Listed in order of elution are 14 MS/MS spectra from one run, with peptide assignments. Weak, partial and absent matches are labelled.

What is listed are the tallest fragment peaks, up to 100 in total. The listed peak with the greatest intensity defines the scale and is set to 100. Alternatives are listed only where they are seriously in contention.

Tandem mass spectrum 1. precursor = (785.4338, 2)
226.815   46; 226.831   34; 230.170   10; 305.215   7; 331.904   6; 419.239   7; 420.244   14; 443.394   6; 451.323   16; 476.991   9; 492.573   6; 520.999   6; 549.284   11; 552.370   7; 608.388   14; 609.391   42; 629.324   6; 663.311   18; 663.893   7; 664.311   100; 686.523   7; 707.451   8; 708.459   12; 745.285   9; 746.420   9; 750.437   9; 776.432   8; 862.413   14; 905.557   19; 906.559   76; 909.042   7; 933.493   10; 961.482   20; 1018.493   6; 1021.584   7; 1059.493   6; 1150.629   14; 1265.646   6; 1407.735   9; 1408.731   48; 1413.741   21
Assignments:
y1	451.32
y2	552.37
y3	609.39
y4	708.46
y6	906.56
y7	1021.58
y8	1150.63
b1	420.24
b2	549.28
b3	664.31
b5	862.41
b6	961.48
b7	1018.49
parent-H2O^2	776.43
cleaved tag	305.22
Best candidate: [TMTpro]-N[Deamidated]EDPTVGTK[TMTpro] (0.99)
Formula: C55[13C]14H114N12[15N]4O24
Calculated mass: 1568.8543 Da

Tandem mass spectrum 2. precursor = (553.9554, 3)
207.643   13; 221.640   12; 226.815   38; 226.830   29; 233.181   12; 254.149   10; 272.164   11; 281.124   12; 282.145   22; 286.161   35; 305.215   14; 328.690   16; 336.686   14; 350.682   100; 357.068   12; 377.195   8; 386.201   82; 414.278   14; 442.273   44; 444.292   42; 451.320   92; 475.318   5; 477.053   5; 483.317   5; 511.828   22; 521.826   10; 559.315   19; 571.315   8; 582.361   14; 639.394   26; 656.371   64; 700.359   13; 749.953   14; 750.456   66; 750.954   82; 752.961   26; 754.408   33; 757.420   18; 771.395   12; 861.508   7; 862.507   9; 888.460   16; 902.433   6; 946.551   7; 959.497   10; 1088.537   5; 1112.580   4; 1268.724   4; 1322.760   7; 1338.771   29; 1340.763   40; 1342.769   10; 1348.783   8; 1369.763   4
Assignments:
y4	444.29
y5	559.32
y6	656.37
y6^2	328.69
y7	757.42
y8	888.46
y9	959.50
y10	1088.54
b1	442.27
b1^2	221.64
b2	571.32
b2^2	286.16
b3	700.36
b3^2	350.68
b4	771.40
b4^2	386.20
b5	902.43
b4-H2O^2	377.20
a1	414.28
cleaved tag	305.22
Best candidate: [TMTpro]-HEEAMTPDAVVR picked at isotope +1 (0.99)
Formula: C64[13C]7H116N18[15N]2O23S
Calculated mass: 1657.8418 Da

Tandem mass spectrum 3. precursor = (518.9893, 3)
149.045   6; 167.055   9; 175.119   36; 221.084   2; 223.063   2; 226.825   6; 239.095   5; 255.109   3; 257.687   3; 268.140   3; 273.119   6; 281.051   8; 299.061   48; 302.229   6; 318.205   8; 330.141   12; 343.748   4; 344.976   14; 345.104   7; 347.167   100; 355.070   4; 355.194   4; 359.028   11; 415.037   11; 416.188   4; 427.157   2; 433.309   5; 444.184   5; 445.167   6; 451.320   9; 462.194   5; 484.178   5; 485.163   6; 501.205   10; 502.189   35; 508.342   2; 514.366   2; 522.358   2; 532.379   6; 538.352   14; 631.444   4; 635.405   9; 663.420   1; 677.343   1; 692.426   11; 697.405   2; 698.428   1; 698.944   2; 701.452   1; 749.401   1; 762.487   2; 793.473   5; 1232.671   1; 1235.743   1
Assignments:
y1	451.32
y2	538.35
y3	635.41
y3^2	318.21
y4	692.43
y5	793.47
b2	532.38
b3	631.44
b4	762.49
y1-H2O	433.31
b2-H2O	514.37
b2-H2O^2	257.69
Best candidate: K[TMTpro]VVMTGPSK[TMTpro] (0.60); or [TMTpro]-KVVMTGPSK[TMTpro] (0.35)

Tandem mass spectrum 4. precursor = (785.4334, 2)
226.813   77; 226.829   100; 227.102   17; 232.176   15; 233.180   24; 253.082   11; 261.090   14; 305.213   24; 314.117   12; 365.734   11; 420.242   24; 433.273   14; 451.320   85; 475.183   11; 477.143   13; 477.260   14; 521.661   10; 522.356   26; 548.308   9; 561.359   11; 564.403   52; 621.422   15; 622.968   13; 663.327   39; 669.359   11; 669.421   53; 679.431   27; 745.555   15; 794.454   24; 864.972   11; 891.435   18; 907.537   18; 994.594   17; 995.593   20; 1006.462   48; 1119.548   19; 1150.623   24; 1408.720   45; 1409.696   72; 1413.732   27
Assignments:
y1	451.32
y2	564.40
y3	679.43
y4	794.45
y5	907.54
y8	1150.62
b1	420.24
b2	477.26
b4	663.33
b6	891.44
b7	1006.46
b8	1119.55
cleaved tag	305.21
Best candidate: [TMTpro]-DGADIDDLK[TMTpro] (0.99)
Formula: C55[13C]14H114N12[15N]4O24
Calculated mass: 1568.8543 Da

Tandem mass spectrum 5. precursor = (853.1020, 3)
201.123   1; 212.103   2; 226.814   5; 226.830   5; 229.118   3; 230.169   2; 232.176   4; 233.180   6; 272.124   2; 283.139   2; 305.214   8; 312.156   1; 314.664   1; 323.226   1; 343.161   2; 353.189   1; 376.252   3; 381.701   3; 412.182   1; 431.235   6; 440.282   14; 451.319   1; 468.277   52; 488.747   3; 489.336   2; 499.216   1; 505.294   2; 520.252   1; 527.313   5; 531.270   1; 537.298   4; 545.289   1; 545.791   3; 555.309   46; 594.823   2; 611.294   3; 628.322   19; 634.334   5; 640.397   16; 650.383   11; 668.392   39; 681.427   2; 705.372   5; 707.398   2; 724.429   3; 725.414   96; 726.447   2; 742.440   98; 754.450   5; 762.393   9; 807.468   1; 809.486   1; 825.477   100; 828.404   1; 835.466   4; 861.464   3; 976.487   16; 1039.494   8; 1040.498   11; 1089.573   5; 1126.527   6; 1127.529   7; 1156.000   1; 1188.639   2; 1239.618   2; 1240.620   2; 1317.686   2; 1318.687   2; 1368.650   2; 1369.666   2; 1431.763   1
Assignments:
y4	531.27
y5	628.32
y5^2	314.66
y7	828.40
y9	1039.49
y9^2	520.25
y10	1126.53
y11	1239.62
y12	1368.65
b1	376.25
b2	505.29
b3	634.33
b4	705.37
b5	762.39
b6	861.46
b7	976.49
b8	1089.57
b9	1188.64
b10	1317.69
y5-NH3	611.29
cleaved tag	305.21
y9 13C	1040.50
y10 13C	1127.53
y11 13C	1240.62
b10 13C	1318.69
Best candidate: [TMTpro]-AEEAGVDLVEISPNAEPPVC[Carbamidomethyl]R picked at isotope +1 (0.90)
Formula: C103[13C]7H179N27[15N]2O38S
Calculated mass: 2555.2862 Da

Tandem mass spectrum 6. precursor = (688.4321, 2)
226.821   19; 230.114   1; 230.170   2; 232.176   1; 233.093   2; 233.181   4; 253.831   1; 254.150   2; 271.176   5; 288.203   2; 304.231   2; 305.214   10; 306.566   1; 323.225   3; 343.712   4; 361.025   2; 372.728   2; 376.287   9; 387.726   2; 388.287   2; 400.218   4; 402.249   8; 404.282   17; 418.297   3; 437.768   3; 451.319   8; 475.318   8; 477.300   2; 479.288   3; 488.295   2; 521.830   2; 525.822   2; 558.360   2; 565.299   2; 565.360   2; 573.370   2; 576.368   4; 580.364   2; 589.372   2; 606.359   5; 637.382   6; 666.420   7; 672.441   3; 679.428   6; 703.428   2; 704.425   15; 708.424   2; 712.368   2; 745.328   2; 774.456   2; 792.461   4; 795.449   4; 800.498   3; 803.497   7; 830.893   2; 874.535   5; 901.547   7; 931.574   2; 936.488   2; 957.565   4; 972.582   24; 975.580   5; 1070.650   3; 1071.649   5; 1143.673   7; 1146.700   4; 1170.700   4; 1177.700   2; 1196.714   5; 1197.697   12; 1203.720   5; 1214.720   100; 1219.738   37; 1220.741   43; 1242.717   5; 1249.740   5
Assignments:
y2	288.20
y5	573.37
y6	672.44
y7	800.50
y8	901.55
y9	972.58
b1	404.28
b2	475.32
b3	576.37
b4	704.43
b5	803.50
b6	874.54
b7	975.58
y2-NH3	271.18
b3-H2O	558.36
b7-H2O	957.57
b8-H2O	1070.65
b8-NH3	1071.65
a1	376.29
parent-H2O^2	679.43
int ATQV	400.22
cleaved tag	305.21
Best candidate: [TMTpro]-VATQVATILR (0.75)

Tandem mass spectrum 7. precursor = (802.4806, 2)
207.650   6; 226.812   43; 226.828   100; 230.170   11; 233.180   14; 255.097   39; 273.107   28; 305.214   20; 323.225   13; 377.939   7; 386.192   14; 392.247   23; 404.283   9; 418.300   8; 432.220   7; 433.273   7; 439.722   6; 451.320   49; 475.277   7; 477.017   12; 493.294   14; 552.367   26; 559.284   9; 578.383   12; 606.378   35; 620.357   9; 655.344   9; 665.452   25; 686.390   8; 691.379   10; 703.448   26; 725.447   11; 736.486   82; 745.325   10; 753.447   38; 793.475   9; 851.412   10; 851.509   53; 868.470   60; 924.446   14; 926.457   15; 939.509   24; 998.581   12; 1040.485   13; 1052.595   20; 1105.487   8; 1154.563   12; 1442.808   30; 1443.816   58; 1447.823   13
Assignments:
y1	451.32
y2	552.37
y3	665.45
y4	736.49
y5	851.51
y6	998.58
b1	392.25
b2	493.29
b3	606.38
b4	753.45
b5	868.47
b6	939.51
b7	1052.60
a3	578.38
a4	725.45
parent-H2O^2	793.48
cleaved tag	305.21
Best candidate: [TMTpro]-STLFN[Deamidated]ALTK[TMTpro] (0.99)
Formula: C61[13C]14H124N12[15N]4O21
Calculated mass: 1602.9478 Da

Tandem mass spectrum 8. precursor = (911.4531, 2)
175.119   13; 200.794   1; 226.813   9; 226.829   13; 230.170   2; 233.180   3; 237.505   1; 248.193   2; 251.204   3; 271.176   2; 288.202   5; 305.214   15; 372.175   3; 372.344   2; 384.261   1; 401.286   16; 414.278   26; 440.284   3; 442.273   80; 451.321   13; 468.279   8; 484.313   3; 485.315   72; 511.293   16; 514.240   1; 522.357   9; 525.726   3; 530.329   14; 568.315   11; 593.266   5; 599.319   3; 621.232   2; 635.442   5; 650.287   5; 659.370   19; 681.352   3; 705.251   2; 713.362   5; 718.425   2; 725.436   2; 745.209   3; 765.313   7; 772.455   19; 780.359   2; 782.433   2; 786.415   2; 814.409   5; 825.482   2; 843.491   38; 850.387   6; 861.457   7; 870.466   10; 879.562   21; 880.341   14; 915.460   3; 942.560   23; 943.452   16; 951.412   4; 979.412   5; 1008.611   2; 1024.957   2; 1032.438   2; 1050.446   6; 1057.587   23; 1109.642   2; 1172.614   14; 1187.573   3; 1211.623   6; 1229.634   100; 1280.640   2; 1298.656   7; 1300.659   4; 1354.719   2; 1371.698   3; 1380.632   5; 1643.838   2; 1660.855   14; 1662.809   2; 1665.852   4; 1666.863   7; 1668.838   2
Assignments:
y1	175.12
y2	288.20
y3	401.29
y4	530.33
y5	659.37
y6	772.46
y7	843.49
y8	942.56
y9	1057.59
y10	1172.61
y11	1229.63
y12	1380.63
b1	442.27
b2	593.27
b3	650.29
b4	765.31
b5	880.34
b6	979.41
b7	1050.45
b7^2	525.73
y2-NH3	271.18
y3-NH3	384.26
y7-H2O	825.48
y11-H2O	1211.62
b7-H2O	1032.44
a1	414.28
a6	951.41
int LEE	372.18
cleaved tag	305.21
Best candidate: [TMTpro]-HC[Trioxidation]GDDVALEELIR (0.90)
Formula: C69[13C]7H125N19[15N]2O28S
Calculated mass: 1820.8899 Da

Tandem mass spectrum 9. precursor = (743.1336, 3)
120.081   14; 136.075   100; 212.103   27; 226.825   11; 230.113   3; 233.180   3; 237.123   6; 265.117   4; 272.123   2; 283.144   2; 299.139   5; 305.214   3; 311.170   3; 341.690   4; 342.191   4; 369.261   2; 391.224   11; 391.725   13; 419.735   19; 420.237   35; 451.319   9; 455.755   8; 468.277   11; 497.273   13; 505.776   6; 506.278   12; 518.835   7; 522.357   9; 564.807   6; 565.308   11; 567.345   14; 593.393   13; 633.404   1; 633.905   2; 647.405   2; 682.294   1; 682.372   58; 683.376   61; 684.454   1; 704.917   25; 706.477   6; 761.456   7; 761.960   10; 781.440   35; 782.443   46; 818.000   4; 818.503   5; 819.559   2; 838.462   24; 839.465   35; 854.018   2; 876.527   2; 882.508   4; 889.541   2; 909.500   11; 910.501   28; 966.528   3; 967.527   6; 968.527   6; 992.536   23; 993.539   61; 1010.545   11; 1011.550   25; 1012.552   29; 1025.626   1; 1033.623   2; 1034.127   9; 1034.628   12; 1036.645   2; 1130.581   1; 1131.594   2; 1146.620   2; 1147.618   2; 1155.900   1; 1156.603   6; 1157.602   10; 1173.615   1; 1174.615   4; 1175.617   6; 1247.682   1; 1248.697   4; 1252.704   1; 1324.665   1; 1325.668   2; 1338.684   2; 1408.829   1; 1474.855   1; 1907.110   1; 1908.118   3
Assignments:
y1	451.32
y2	522.36
y3	593.39
y4	706.48
y5	819.56
b1^2	369.26
b4^2	518.84
b7^2	647.41
b8	1408.83
b8^2	704.92
b9^2	761.46
b10^2	818.00
cleaved tag	305.21
b9^2 13C	761.96
b10^2 13C	818.50
Best candidate: [TMTpro]-K[TMTpro]LADSGLN[Deamidated]IIAAK[TMTpro] (0.90)
Formula: C82[13C]21H178N18[15N]6O28
Calculated mass: 2226.3769 Da

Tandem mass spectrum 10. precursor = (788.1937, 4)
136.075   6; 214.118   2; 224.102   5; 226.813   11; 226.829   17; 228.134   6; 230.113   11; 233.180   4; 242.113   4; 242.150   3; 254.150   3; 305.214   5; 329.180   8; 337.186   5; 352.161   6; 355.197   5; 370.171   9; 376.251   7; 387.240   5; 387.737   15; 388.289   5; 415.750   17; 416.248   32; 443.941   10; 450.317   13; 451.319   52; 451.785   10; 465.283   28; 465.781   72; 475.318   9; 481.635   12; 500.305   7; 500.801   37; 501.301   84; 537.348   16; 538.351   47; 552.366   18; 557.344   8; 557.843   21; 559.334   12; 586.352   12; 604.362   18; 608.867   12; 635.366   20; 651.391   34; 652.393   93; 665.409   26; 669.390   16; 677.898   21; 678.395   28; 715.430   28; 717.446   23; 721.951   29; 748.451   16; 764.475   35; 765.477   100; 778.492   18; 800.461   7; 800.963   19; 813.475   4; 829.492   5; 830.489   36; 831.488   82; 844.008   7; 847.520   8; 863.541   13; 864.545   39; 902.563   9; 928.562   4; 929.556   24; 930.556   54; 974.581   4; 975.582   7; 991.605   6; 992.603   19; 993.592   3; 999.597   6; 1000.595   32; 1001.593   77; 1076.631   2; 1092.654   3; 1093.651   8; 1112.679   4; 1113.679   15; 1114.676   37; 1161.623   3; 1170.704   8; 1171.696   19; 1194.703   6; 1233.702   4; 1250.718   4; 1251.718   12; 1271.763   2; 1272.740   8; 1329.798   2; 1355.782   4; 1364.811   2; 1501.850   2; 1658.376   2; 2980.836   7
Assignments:
y1	451.32
y2	552.37
y3	715.43
b1	376.25
b5^2	559.33
b6^2	608.87
b7^2	665.41
b7^3	443.94
b8^2	721.95
b8^3	481.64
b9^2	778.49
b10^2	844.01
b17^2	1161.62
immonium Y	136.08
cleaved tag	305.21
Best candidate: [TMTpro]-AHK[TMTpro]GDVILIMSN[Deamidated]GGFDGIYTK[TMTpro] (0.90)
Formula: C124[13C]21H232N28[15N]6O40S
Calculated mass: 3148.7412 Da

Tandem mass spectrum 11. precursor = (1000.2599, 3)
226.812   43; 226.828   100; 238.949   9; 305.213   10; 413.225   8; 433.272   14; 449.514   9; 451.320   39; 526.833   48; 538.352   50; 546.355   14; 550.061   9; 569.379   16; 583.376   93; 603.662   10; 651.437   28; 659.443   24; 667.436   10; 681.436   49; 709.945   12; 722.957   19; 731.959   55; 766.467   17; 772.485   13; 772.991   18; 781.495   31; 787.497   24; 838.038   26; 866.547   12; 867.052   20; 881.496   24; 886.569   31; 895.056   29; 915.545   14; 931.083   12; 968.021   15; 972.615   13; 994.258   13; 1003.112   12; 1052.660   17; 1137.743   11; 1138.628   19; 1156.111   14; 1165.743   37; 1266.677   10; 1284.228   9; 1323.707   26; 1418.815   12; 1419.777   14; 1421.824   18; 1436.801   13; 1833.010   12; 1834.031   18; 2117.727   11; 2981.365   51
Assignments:
y1	451.32
y2	538.35
y3	651.44
y4	766.47
y5	881.50
y8	1138.63
y10	1266.68
y11	1323.71
y12	1436.80
b4	1052.66
b4^2	526.83
b5	1165.74
b5^2	583.38
b7^2	681.44
b8^2	731.96
b9^2	781.50
b10^2	838.04
b11^2	866.55
b12^2	895.06
y12-NH3	1419.78
b8-H2O^2	722.96
b9-H2O^2	772.49
a5	1137.74
parent-NH3^3	994.26
cleaved tag	305.21
b9-H2O^2 13C	772.99
b11^2 13C	867.05
Best candidate: [TMTpro]-ESVK[TMTpro]IPVTVLGGAGSLDDISK[TMTpro] picked at isotope +1 (0.99)
Formula: C115[13C]21H232N26[15N]6O41
Calculated mass: 2996.7579 Da

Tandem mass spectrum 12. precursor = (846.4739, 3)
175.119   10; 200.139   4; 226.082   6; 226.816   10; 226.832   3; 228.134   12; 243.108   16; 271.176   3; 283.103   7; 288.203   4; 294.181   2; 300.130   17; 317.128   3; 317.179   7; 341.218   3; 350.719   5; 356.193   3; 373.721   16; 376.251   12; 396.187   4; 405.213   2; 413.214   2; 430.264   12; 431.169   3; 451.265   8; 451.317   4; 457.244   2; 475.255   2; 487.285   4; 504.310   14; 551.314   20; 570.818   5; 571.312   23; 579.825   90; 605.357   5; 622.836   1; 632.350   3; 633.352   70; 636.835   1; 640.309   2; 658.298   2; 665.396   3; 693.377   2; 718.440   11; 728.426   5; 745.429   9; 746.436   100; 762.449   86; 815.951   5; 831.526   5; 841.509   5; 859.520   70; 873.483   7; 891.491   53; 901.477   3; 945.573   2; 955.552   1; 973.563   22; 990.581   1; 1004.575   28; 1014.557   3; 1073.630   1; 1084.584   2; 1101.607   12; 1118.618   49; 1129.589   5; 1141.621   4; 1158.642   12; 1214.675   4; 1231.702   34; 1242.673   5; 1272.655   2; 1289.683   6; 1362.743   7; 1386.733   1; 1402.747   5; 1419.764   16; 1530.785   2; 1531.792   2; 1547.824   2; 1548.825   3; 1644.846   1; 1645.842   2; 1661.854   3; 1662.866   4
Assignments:
y1	175.12
y2	288.20
y3	451.27
y5	665.40
y6	762.45
y7	891.49
y8	1004.58
y9	1118.62
y10	1231.70
b1	376.25
b2	504.31
b3	633.35
b4	746.44
b5	859.52
b6	973.56
b8	1158.64
y2-NH3	271.18
y6-NH3	745.43
y7-H2O	873.48
y10-NH3	1214.68
b2-NH3	487.29
b4-H2O	728.43
b5-H2O	841.51
b6-H2O	955.55
b7-NH3	1084.58
b8-NH3	1141.62
a3	605.36
a4	718.44
a5	831.53
a6	945.57
int IN-CO	200.14
int IN	228.13
int NQ	243.11
int NQG	300.13
int LIN	341.22
int INQ	356.19
int INQG	413.21
int PLTY	475.26
Best candidate: [TMTpro]-AQELINQGM[Oxidation]LNIEPLTYIR picked at isotope +1 (0.90)
Formula: C106[13C]7H187N27[15N]2O34S
Calculated mass: 2535.3691 Da

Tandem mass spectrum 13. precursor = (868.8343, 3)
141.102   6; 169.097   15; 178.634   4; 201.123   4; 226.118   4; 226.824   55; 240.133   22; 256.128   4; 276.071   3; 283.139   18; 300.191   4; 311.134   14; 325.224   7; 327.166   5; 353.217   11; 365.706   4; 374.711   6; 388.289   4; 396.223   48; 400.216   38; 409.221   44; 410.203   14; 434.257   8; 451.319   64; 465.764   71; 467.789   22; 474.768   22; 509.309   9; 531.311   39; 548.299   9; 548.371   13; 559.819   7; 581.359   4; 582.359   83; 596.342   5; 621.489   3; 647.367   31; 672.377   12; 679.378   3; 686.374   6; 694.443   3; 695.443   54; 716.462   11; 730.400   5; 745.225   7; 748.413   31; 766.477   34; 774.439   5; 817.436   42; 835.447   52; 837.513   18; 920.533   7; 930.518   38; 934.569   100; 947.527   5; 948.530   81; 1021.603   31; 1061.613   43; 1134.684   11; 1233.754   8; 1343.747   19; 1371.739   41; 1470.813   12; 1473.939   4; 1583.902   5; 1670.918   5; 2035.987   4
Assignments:
y1	451.32
y2	582.36
y3	695.44
y4	766.48
y5	837.51
y6	934.57
y6^2	467.79
y7	1021.60
y8	1134.68
y9	1233.75
b1	434.26
b2	548.30
b3	647.37
b4	748.41
b5	835.45
b6	948.53
b7	1061.61
b11	1371.74
b12	1470.81
b13	1583.90
b14	1670.92
y16-NH3^2	920.53
b4-H2O	730.40
b5-H2O	817.44
b6-H2O	930.52
a11	1343.75
int PA-CO	141.10
int PA	169.10
int VT	201.12
int PAA	240.13
int SPA	256.13
int VLS	300.19
int GN[Ammonia-loss]GV	311.13
int SPAA	327.17
int PAAL	353.22
Best candidate: [TMTpro]-ENVTSIIGN[Ammonia-loss]GVVLSPAALMK[TMTpro] (0.70)

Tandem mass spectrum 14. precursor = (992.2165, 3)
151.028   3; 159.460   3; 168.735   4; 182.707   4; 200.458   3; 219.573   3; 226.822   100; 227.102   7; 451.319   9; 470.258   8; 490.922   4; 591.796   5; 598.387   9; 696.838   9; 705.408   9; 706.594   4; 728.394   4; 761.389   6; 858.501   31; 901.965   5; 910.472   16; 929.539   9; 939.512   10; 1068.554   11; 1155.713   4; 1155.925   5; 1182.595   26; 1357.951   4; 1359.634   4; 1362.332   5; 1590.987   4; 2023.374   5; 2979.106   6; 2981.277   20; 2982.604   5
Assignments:
y1	451.32
y2	598.39
y4	858.50
y5	929.54
y7	1155.71
b4	705.41
b6	939.51
b7	1068.55
b8	1182.60
Best candidate: [TMTpro]-ITDAYAENPQ[Deamidated]IANLLLAPYFK[TMTpro] (0.70); or [TMTpro]-ITDAYAENPQIAN[Deamidated]LLLAPYFK[TMTpro] (0.20)

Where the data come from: The digestion used trypsin. Instrument | Orbitrap Fusion Lumos.